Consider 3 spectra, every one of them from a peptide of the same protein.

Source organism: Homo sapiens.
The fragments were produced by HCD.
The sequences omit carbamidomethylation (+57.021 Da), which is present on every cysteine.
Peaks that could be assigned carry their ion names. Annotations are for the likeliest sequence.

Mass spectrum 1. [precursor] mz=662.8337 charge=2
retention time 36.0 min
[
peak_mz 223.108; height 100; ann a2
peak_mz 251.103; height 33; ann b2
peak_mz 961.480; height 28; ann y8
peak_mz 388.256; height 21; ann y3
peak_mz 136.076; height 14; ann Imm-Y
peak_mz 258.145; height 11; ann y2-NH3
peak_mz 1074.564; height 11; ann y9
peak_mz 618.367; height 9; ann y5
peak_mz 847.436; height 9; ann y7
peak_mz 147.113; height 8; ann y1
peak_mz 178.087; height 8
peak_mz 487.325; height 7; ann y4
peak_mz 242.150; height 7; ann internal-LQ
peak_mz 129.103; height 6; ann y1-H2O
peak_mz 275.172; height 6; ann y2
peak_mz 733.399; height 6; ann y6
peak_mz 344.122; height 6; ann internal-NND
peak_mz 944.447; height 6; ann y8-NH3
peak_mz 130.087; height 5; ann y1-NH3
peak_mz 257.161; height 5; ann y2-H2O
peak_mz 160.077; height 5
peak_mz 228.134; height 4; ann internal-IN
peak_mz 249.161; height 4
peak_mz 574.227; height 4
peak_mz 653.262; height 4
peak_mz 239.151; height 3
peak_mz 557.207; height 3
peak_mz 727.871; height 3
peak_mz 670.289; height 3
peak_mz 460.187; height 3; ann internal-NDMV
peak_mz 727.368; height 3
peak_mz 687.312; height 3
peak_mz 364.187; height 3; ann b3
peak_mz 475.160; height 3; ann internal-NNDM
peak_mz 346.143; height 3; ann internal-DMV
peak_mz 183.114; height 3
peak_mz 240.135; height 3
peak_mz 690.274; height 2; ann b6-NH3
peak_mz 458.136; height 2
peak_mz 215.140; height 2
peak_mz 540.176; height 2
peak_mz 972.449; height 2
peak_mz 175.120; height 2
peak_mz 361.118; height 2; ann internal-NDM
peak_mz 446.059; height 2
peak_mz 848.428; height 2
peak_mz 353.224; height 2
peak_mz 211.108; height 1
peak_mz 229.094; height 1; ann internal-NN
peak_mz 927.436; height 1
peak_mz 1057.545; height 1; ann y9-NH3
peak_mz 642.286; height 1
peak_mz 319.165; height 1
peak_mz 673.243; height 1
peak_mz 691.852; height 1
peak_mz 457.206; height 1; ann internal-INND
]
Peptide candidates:
- SYINNDMVLQK (confidence 0.99)

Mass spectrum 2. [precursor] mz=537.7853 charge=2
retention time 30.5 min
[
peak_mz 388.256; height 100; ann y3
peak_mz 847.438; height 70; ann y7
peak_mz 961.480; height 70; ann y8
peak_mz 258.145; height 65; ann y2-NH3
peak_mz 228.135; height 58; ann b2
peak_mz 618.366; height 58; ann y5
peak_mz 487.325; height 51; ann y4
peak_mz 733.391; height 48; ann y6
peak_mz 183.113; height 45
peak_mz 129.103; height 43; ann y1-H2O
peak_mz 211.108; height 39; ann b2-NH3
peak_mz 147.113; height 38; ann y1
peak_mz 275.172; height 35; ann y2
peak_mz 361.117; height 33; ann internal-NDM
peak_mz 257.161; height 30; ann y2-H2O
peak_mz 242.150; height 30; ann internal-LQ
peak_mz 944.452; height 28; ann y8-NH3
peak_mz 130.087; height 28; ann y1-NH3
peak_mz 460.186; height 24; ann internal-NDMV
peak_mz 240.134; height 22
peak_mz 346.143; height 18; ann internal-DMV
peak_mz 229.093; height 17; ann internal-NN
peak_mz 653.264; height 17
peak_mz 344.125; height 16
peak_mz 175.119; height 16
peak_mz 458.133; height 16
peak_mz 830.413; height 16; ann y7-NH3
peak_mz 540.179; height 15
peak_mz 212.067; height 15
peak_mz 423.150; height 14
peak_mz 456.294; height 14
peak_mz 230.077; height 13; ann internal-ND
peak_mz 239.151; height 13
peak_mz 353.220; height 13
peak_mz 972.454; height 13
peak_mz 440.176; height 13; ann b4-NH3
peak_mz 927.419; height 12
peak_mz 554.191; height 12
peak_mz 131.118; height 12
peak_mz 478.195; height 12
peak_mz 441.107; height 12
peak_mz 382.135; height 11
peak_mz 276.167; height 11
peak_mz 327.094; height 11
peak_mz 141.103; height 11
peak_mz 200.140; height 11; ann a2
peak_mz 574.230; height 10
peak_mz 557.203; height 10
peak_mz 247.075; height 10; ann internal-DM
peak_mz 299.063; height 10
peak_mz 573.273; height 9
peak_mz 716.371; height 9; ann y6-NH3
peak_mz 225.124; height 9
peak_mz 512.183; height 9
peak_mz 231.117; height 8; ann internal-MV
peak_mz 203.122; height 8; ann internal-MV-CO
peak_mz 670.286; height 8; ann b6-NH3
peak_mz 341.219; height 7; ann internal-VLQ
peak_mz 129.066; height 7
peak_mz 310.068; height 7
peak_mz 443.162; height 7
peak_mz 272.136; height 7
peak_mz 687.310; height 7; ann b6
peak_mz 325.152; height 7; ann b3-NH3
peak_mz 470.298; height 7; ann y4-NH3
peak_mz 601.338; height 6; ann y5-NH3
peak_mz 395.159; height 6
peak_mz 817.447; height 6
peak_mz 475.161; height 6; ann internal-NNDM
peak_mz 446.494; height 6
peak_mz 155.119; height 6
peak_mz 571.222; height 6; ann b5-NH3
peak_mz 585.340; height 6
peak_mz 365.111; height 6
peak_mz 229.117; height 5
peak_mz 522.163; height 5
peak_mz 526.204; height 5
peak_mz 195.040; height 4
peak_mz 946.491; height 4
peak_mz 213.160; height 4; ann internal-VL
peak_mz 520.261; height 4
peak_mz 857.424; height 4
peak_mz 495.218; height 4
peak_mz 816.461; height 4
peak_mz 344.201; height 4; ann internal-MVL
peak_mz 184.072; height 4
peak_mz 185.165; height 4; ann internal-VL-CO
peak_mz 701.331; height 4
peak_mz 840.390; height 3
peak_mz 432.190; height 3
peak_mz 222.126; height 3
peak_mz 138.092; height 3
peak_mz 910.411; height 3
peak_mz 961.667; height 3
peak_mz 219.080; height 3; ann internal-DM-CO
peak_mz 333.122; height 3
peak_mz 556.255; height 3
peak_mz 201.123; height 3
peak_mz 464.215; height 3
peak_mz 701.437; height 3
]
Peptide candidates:
- INNDMVLQK (confidence 0.99)

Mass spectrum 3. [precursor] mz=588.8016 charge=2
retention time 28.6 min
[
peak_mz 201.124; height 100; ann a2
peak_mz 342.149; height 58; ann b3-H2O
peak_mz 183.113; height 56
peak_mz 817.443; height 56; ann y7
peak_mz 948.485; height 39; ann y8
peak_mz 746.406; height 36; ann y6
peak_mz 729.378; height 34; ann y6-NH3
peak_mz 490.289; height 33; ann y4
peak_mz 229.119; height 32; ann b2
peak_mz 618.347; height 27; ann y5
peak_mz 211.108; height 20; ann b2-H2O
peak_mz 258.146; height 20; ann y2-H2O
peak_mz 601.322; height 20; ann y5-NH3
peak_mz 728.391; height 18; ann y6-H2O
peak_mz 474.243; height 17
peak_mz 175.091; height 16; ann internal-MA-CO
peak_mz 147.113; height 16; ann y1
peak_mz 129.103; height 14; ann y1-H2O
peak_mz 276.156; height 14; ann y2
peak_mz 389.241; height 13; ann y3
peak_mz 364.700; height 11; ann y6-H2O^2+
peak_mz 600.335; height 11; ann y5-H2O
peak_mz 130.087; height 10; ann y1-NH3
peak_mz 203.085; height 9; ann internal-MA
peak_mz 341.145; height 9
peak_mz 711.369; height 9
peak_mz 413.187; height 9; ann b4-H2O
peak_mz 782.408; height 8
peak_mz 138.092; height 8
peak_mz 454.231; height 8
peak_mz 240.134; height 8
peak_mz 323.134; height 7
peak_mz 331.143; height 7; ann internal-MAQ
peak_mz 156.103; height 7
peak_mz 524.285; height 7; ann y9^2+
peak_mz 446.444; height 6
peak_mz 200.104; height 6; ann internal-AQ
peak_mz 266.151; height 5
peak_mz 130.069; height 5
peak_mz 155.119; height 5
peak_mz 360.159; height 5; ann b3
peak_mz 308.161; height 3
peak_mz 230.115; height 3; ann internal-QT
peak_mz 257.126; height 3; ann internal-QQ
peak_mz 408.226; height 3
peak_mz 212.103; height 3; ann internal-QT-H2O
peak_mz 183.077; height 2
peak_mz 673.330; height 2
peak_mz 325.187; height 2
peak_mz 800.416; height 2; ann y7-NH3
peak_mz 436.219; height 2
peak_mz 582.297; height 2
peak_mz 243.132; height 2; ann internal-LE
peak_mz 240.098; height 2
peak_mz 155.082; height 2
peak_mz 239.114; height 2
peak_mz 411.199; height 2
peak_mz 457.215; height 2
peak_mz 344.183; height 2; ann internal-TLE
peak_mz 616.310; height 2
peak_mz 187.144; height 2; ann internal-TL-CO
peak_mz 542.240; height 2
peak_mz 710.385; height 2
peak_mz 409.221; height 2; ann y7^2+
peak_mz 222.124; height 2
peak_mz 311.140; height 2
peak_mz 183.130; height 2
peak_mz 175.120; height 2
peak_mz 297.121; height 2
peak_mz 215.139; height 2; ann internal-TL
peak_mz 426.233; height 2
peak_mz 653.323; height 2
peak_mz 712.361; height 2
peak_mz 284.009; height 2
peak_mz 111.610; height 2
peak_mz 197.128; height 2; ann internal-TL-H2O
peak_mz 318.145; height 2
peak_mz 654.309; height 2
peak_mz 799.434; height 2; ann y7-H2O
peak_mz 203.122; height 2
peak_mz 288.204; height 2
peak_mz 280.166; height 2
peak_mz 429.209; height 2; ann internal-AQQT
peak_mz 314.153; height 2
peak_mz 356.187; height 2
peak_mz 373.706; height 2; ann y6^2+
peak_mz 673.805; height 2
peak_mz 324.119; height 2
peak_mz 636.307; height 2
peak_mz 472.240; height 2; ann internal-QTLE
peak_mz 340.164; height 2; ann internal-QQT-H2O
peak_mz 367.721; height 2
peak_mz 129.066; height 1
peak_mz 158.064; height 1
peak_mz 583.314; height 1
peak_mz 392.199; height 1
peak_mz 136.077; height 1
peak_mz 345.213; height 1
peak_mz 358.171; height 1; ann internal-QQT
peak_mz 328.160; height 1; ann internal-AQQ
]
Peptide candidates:
- EVMAQQTLEK (confidence 0.99)

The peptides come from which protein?
Sialate O-acetylesterase (SIAE, Q9HAT2).

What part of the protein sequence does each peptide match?
SYINNDMVLQK (30-40), INNDMVLQK (32-40), EVMAQQTLEK (96-105).

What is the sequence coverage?
Sequence coverage: 21/523 residues, 4%.